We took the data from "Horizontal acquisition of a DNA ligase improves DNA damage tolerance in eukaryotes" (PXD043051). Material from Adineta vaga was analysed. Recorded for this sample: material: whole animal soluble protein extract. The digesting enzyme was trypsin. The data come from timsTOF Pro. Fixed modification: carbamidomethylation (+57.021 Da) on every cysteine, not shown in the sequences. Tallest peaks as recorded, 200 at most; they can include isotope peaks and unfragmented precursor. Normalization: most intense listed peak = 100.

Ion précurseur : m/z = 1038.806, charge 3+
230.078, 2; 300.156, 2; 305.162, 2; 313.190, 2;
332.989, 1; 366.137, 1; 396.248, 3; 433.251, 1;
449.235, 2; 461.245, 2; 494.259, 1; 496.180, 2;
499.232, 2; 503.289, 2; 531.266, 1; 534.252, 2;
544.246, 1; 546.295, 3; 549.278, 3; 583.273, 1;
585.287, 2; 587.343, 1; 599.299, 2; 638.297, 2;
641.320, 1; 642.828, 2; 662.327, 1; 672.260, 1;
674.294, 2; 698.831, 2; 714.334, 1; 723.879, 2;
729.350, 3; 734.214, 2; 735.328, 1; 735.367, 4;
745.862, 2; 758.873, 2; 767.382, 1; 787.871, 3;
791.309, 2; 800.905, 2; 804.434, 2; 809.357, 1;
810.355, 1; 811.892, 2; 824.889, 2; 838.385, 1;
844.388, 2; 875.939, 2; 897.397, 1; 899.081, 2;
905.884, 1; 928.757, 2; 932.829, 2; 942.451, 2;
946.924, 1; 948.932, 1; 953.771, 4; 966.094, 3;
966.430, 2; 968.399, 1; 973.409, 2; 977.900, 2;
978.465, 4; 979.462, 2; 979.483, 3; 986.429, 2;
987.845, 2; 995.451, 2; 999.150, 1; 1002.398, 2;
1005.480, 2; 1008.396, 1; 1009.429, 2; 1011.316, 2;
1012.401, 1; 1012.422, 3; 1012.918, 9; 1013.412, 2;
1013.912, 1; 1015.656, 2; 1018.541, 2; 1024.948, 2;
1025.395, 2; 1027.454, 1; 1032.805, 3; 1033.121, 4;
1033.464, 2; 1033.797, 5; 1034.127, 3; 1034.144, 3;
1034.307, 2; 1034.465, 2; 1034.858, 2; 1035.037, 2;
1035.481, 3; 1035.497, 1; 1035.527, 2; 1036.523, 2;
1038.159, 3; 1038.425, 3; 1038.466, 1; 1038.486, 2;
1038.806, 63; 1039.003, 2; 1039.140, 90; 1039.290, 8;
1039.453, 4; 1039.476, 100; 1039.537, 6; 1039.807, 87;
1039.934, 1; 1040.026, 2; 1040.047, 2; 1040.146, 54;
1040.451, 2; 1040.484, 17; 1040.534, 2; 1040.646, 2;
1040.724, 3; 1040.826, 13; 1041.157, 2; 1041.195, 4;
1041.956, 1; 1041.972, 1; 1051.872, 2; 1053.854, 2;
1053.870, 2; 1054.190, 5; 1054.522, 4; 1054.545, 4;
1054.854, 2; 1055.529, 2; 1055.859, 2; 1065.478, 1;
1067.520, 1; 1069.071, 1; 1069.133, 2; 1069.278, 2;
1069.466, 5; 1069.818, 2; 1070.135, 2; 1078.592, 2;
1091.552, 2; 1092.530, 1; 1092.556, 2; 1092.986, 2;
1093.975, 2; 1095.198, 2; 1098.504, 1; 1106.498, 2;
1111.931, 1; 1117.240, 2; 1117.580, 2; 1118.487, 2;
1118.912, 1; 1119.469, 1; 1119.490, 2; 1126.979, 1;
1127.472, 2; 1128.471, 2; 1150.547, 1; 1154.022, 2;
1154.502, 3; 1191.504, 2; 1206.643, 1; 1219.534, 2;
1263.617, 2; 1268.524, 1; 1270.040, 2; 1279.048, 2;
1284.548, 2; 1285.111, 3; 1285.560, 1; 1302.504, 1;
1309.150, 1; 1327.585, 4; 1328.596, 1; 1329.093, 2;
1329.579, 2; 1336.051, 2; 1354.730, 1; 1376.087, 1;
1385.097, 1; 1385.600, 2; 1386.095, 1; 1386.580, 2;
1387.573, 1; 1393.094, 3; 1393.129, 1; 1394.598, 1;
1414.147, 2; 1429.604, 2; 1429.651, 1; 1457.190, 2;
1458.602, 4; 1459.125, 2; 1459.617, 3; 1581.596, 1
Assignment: FANKPYSLDNNYDDYQVHFTVMNYR
Estimated confidence: fairly high, 90%
Calculated monoisotopic mass: 3113.3978 Da; Matched intensity: 47%; Backbone bonds with an ion: 10 of 24; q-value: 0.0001; Measured neutral mass: 3113.396 Da; Stretches of unproven order: F1-K4, Y6-S7, L8-D9, N11-Y12, Y15-V17, F19-V21, M22-R25
Peak assignments:
  1039.476 p+++ M+2
  1039.140 p+++ M+1
  1039.807 p+++ M+3
  1038.806 p+++
  1033.797 p-NH3+++ M+2
  1327.585 y21++
  1033.121 p-NH3+++
  729.350 y11++
  1032.805 p-H2O+++
  1034.127 p-NH3+++ M+3
  1092.986 b18++
  1033.464 p-NH3+++ M+1
  461.245 b4
  1036.523 b9
  534.252 y8++
  1154.022 y18++
  305.162 a3
  844.388 y13++
  1270.040 y20-H2O++
  1279.048 y20++
  1067.520 y8
  1150.547 b10
  714.334 b12++
  583.273 y4